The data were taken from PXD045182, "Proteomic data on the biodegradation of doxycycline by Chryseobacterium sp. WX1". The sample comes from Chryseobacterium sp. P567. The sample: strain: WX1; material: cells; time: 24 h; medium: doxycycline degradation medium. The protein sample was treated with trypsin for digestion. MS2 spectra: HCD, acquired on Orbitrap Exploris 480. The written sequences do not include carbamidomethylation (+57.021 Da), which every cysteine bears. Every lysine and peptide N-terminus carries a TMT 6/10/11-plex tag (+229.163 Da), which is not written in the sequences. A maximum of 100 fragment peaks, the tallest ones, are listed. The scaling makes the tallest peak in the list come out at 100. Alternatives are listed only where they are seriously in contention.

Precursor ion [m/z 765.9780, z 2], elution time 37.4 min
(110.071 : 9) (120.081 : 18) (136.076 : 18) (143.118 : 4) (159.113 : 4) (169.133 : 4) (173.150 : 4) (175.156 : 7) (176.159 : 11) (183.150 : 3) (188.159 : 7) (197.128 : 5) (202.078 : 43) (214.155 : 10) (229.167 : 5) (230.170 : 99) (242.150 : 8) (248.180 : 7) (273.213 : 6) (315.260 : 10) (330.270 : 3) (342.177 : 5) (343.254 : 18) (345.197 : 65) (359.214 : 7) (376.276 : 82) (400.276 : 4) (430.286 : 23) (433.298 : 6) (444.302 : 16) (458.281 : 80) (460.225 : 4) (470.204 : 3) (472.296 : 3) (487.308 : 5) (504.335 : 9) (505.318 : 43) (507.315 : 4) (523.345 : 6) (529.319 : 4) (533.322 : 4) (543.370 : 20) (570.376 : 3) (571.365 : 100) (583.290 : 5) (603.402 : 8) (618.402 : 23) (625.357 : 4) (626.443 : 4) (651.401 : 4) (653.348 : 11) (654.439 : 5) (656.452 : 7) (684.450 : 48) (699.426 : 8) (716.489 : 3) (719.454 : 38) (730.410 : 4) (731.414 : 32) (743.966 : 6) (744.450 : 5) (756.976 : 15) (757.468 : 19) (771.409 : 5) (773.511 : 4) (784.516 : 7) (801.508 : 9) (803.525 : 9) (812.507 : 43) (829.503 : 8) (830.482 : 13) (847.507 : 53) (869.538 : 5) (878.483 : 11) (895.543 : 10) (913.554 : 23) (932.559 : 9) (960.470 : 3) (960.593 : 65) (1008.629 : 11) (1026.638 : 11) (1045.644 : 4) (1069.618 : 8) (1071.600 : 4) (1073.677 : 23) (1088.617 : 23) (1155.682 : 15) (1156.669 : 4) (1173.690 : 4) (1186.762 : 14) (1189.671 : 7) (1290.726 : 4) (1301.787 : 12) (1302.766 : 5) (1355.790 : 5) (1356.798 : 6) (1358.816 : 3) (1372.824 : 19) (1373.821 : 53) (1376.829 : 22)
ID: DLIIQTIEK
ID confidence: 99%
Competing matches: none
Modified residues: only the fixed ones
Chemical formula: C64[13C]8H125N13[15N]2O20
Monoisotopic mass: 1529.9434 Da
Precursor error: -1.3 ppm
Matched intensity: 62%
Protein: DUF4919 domain-containing protein (EU348_01215, A0A411DHP5)
Peaks accounted for: 571.365 [b3], 230.170 [whole tag], 376.276 [y1], 458.281 [b2], 960.593 [y6], 345.197 [b1], 847.507 [y5], 684.450 [b4], 505.318 [y2], 812.507 [b5], 719.454 [y4], 618.402 [y3], 430.286 [a2], 913.554 [b6], 1073.677 [y7], 543.370 [a3], 757.468 [prec-17(2+)], 1155.682 [b8], 756.976 [prec-18(2+)], 1186.762 [y8], 830.482 [y5-17], 1026.638 [b7], 1008.629 [b7-18], 214.155 [internal-IQ-28], 895.543 [b6-18], 829.503 [y5-18], 242.150 [internal-IQ], 784.516 [a5], 656.452 [a4], 487.308 [y2-18]